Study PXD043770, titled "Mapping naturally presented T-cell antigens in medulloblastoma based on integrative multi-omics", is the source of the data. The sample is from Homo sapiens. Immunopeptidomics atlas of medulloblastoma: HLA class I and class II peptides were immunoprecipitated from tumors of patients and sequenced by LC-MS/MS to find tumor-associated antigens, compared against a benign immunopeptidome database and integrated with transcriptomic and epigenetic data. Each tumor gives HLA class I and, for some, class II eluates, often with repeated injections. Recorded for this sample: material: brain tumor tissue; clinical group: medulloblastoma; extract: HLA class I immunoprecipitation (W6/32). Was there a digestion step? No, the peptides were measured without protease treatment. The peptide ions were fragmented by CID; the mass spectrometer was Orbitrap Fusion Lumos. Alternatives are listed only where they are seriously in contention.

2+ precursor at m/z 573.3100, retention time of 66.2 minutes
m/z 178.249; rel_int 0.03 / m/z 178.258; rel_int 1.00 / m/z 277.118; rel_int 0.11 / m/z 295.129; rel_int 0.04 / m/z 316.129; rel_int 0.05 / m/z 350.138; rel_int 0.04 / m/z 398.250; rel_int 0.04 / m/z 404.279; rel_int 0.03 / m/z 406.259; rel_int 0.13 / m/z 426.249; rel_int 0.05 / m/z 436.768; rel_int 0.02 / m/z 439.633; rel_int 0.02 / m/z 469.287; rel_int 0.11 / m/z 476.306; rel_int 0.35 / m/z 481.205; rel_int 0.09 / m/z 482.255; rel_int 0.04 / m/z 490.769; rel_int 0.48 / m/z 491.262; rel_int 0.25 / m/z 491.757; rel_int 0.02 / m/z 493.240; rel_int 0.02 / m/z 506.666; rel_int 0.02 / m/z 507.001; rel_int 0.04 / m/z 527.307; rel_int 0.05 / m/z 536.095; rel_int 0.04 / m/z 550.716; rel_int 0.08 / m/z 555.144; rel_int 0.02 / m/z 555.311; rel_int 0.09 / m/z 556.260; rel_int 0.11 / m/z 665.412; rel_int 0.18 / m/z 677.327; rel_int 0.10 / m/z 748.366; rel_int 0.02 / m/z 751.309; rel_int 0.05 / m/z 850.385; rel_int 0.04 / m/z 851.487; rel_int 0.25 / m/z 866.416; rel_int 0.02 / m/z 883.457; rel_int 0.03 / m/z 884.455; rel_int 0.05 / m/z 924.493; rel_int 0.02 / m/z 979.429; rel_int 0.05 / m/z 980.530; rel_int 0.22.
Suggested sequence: RLQAPVWEF [99%]
Modified residues: none
Calculated mass: 1144.6029 Da
Precursor error: +2.2 ppm
Matched intensity: 39%
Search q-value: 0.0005
Organism: Homo sapiens
Precursor neutral mass: 1144.605 Da
Order not shown by the fragments: R1-Q3, P5-V6
Fragment annotation: {"277.118": "y2-H2O", "295.129": "y2", "398.250": "b3", "426.249": "b7 2+", "469.287": "b4", "481.205": "y3", "482.255": "b8-NH3 2+", "490.769": "b8 2+", "665.412": "b6", "677.327": "y5", "748.366": "y6", "851.487": "b7", "980.530": "b8"}